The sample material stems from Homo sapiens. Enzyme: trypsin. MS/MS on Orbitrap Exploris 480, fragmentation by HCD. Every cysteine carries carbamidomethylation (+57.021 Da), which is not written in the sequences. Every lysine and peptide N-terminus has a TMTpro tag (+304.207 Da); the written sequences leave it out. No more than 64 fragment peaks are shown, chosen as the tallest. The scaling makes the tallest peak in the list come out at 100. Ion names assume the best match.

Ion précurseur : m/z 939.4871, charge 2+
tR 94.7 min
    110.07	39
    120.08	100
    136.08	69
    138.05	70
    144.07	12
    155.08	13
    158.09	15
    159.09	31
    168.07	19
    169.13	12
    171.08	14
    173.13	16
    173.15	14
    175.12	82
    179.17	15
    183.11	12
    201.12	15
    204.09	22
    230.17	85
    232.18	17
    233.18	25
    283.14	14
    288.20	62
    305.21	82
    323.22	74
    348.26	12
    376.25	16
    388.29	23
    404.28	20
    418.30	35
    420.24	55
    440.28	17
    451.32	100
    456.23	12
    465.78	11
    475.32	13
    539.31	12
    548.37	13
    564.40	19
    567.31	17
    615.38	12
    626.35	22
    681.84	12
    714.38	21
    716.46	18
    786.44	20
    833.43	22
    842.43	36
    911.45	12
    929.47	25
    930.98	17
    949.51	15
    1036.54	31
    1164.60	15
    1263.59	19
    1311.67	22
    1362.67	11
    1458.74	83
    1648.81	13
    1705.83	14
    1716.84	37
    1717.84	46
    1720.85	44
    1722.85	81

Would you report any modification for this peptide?
None to report.

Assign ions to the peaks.
175.12 [y1+] | 288.20 [y2+] | 615.38 [y5+] | 786.44 [y7+] | 949.51 [y8+] | 1036.54 [y9+] | 1164.60 [y10+] | 1311.67 [y11+] | 1458.74 [y12+] | 420.24 [b1+] | 567.31 [b2+] | 714.38 [b3+] | 842.43 [b4+] | 929.47 [b5+] | 1263.59 [b8+] | 1362.67 [b9+] | 158.09 [y1-NH3+] | 911.45 [b5-H2O+] | 539.31 [a2+] | 930.98 [precursor-NH3++] | 120.08 [immonium F] | 136.08 [immonium Y] | 305.21 [tag ion]

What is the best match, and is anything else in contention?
{"DFFQSYGNVVELR": "99%"}

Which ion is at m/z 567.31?
m/z 567.31 corresponds to b2+, i.e. the first 2 residues (DF), charge 1+.